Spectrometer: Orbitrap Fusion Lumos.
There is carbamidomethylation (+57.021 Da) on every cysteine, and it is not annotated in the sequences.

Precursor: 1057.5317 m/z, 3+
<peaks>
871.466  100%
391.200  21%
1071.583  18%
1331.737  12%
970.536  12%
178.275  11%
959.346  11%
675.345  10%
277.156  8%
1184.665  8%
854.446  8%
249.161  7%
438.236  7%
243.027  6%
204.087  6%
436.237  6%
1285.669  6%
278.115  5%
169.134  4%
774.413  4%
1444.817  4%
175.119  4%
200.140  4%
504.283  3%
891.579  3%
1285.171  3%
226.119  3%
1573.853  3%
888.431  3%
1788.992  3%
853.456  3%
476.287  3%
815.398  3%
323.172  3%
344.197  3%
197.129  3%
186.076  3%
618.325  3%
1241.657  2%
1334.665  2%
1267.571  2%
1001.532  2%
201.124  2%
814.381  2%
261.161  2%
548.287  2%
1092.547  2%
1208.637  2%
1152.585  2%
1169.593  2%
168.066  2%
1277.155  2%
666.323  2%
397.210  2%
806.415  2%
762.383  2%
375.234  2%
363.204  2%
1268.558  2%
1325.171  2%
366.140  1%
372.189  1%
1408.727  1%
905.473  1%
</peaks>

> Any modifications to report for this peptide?
Yes. Modification entry: phosphorylation on S9.

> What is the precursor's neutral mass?
The neutral mass is 3169.573 Da, from (m/z − 1.00728) × 3.

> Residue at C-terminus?
Arginine, written R.

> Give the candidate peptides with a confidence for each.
{"IYNISGNGS[Phospho]PLADSKEIFLTVPVGGGESLR": "high, 95%"}

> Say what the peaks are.
VP-CO internal 169.134; y1+ 175.119; VP internal 197.129; IS internal 201.124; a2+ 249.161; IF internal 261.161; b2+ 277.156; YN internal 278.115; a3+ 363.204; NISG internal 372.189; y3+ 375.234; b3+ 391.200; PLAD internal 397.210; y9++ 436.237; a4+ 476.287; b4+ 504.283; y6+ 618.325; y7+ 675.345; b7+ 762.383; y8+ 774.413; y9-H2O+ 853.456; y9-NH3+ 854.446; y9+ 871.466; b9-H3PO4+ 888.431; y10+ 970.536; y11+ 1071.583; b12-H3PO4+ 1169.593; y12+ 1184.665; y25-H3PO4++ 1241.657; b12+ 1267.571; b12+ iso1 1268.558; b26-H3PO4++ 1285.171; b26-H3PO4++ iso1 1285.669; y13+ 1331.737; y14+ 1444.817; y15+ 1573.853; y17+ 1788.992

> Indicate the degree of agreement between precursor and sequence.
Against the calculated m/z of 1057.5305, the error is +1.1 ppm.

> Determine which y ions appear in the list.
y1, y3, y6, y7, y8, y9, y10, y11, y12, y13, y14, y15 and y17.

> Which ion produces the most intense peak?
The m/z 871.466 peak is y9+, meaning the last 9 residues (PVGGGESLR), charge 1+.